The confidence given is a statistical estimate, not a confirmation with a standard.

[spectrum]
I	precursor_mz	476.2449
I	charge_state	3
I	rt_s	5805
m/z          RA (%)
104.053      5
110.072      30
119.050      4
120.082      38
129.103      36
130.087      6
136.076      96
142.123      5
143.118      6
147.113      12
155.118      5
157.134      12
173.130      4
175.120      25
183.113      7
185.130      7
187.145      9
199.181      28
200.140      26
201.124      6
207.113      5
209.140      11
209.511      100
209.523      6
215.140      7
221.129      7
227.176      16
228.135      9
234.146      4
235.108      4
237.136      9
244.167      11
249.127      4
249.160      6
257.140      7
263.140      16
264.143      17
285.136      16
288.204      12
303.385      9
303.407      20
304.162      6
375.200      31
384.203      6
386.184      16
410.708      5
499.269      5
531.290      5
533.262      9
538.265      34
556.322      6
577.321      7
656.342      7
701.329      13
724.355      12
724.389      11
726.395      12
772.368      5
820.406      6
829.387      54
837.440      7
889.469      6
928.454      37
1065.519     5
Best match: LTFHVGAYYAER
Chance of being right: 0.99
Other contenders: none
Modifications: none
Cleavages seen: 10 of 11
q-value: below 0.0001
Source protein: 5-hydroxyisourate hydrolase (anon-AE003828.1, A1Z8C9)
Residues: 64-75
Protein's organism: Drosophila melanogaster
Measured neutral mass: 1425.713 Da
Residues whose order the peaks leave open: L1-T2
Labelled peaks: 175.120 y1 +R | 304.162 y2 +E | 375.200 y3 +A | 538.265 y4 +Y | 701.329 y5 +Y | 772.368 y6 +A | 829.387 y7 +G | 928.454 y8 +V | 1065.519 y9 +H | 533.262 y9 2+ | 215.140 b2 +LT | 499.269 b4 +FH | 726.395 b7 +VGA | 889.469 b8 +Y | 187.145 a2 | 207.113 int. AY-CO | 209.140 int. HV-CO | 221.129 int. TF-CO | 228.135 int. VGA | 235.108 int. AY | 237.136 int. HV | 249.127 int. TF | 257.140 int. FH-CO | 285.136 int. FH | 384.203 int. FHV | 386.184 int. TFH | 110.072 immonium H | 120.082 immonium F | 136.076 immonium Y

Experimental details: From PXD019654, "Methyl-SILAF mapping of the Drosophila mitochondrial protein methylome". Organism of origin: Drosophila melanogaster. Enzymatic digestion was performed using trypsin. MS2 fragmentation method: HCD.